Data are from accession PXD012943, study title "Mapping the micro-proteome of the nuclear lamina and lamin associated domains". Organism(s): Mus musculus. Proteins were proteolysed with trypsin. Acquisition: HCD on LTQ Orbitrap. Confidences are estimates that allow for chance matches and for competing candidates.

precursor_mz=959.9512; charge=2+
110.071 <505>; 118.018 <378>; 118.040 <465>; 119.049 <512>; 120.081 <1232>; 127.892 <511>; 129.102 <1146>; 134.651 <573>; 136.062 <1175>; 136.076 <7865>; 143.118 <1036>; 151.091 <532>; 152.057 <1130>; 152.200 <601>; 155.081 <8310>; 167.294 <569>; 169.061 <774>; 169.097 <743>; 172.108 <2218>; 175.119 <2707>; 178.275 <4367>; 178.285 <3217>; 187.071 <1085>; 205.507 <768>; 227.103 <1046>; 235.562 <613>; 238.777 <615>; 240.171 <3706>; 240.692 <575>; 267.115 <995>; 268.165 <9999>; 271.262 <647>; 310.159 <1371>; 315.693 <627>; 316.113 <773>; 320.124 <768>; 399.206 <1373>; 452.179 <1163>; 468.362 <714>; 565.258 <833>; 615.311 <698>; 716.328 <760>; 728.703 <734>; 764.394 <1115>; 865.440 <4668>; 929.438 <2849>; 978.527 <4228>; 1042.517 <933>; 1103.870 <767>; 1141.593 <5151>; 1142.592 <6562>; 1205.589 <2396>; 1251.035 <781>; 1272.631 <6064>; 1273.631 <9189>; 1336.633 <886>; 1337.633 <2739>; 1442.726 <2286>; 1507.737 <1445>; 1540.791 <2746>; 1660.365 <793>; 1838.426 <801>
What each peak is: 136.076 [Y immonium] | 169.061 [b2-H2O] | 175.119 [y1] | 187.071 [b2] | 316.113 [b3] | 452.179 [b5-H2O] | 565.258 [b6-H2O] | 764.394 [y6-CH4SO] | 865.440 [y7-CH4SO] | 929.438 [y7] | 978.527 [y8-CH4SO] | 1042.517 [y8] | 1141.593 [y9-CH4SO] | 1142.592 [y9-CH4SO iso1] | 1205.589 [y9] | 1272.631 [y10-CH4SO] | 1273.631 [y10-CH4SO iso1] | 1336.633 [y10] | 1442.726 [y12-CH4SO]
Leading candidate: EGEPGIMYLTTM[Oxidation]ELYR
Estimated probability: 90%
Lower-ranked matches: -
Modified residues: oxidation on M12
Theoretical neutral mass: 1917.8852 Da
Precursor error: +1.4 ppm
Share of listed intensity explained: 49%
Bond coverage: 7 of 15
Protein match: Kinesin-like protein KIF18B (Kif18b, Q6PFD6)
Protein positions: 125-140
Species: Mus musculus
Residues the ladder does not order: E1-G2, P4-I6, T10-Y15